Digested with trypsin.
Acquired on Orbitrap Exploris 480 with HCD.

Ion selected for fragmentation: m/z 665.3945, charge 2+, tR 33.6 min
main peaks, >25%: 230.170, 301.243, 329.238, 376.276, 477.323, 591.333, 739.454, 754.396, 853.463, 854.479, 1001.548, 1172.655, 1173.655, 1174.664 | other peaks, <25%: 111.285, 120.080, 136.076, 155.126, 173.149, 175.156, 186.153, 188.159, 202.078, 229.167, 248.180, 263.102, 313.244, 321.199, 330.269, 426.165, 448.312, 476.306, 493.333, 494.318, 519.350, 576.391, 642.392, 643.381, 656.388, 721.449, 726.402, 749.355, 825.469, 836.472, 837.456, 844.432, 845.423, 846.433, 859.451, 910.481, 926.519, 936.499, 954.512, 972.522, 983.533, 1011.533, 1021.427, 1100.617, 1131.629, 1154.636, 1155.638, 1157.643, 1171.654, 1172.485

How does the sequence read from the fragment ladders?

Precursor: m/z 665.3945; charge: 2+; neutral mass: 1328.774 Da.

y series from the C-terminal end, starting value H2O + H+ (19.018):
y1 376.276: +357.258 = K(+229.16)
y2 477.323: +101.047 = T
y3 576.391: +99.068 = V
y4 739.454: +163.063 = Y
y5 854.479: +115.025 = D
y6 1001.548: +147.069 = F
Gap from the last y ion to MH+: 328.23 = V with the terminal +229.16

The b series is read from the N-terminus and starts from a proton (1.007):
b1 329.238: +328.231 = V with the terminal +229.16
b2 476.306: +147.068 = F
b3 591.333: +115.027 = D
b4 754.396: +163.063 = Y
b5 853.463: +99.067 = V
b6 954.512: +101.049 = T
Last b ion to whole peptide (MH+, less water): 357.26 = K(+229.16)

(+229.16)-VFDYVTK(+229.16) matches; calculated mass 1328.775 Da.

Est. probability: 99%
Assigned peaks:
376.28,y1 +K(+229.16)
477.32,y2 +T
576.39,y3 +V
739.45,y4 +Y
854.48,y5 +D
1001.55,y6 +F
329.24,b1 +(+229.16)-V
476.31,b2 +F
591.33,b3 +D
754.40,b4 +Y
853.46,b5 +V
954.51,b6 +T
721.45,y4-H2O
836.47,y5-H2O
837.46,y5-NH3
983.53,y6-H2O
936.50,b6-H2O
301.24,a1
448.31,a2
726.40,a4
825.47,a5
926.52,a6
656.39,prec-H2O²⁺
263.10,FD internal
426.17,FDY internal
120.08,imm F
136.08,imm Y
230.17,intact tag